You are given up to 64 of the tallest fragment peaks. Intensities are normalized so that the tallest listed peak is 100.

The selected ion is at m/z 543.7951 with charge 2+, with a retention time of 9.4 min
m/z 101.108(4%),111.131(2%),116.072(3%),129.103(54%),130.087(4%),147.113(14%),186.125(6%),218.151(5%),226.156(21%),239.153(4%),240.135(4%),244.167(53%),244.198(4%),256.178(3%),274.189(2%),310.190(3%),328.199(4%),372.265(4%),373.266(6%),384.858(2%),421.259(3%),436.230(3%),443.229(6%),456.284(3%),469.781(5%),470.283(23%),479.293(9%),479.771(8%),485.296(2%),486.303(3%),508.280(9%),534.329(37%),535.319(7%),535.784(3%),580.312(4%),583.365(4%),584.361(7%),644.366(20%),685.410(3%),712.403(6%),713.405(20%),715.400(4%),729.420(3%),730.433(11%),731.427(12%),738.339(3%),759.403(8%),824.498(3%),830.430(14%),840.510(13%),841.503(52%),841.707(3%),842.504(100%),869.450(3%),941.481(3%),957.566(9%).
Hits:
- AGKADPESIAK (confident)
Precursor mass error: +3.6 ppm
Cleavages seen: 7 of 10
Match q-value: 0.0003
Protein match: Branched-chain amino acid ABC transporter substrate-binding protein (C3Y92_17500, A0A4P6HNV8)
Peak annotations: [(101.108, "imm. K"), (129.103, "y1-H2O"), (130.087, "y1-NH3"), (147.113, "y1"), (218.151, "y2"), (239.153, "b3-H2O"), (240.135, "b3-NH3"), (310.190, "b4-H2O"), (328.199, "b4"), (443.229, "b5"), (479.771, "y9++"), (508.280, "y10++"), (644.366, "y6"), (738.339, "b8-H2O"), (759.403, "y7"), (830.430, "y8"), (869.450, "b9"), (941.481, "y9-NH3")]

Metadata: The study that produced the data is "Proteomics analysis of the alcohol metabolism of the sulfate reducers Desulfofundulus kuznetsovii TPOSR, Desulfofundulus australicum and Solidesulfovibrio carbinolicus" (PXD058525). Label-free proteomics of sulfate-reducing bacteria grown on different alcohols as electron donors, with lactate as a non-alcohol control, to identify the alcohol dehydrogenases and aldehyde oxidoreductases used. Desulfofundulus kuznetsovii TPOSR was grown on methanol, ethanol, propanediols, butanol, pentanol and heptanol, with and without cobalt and vitamin B12. Desulfofundulus australicum and Solidesulfovibrio carbinolicus were grown on methanol, ethanol and lactate, in biological triplicates. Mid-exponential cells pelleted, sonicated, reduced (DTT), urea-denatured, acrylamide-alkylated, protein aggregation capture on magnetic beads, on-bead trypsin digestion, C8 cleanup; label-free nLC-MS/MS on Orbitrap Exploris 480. Recorded for this sample: material: cells; genotype: wild type; treatment: electron donor: methanol; dose: 20 mM; medium: sulfate basal medium with cobalt and vitamin B12; time: mid-exponential phase. The sample was digested using trypsin. Precursors were fragmented using HCD; instrument: Orbitrap Exploris 480.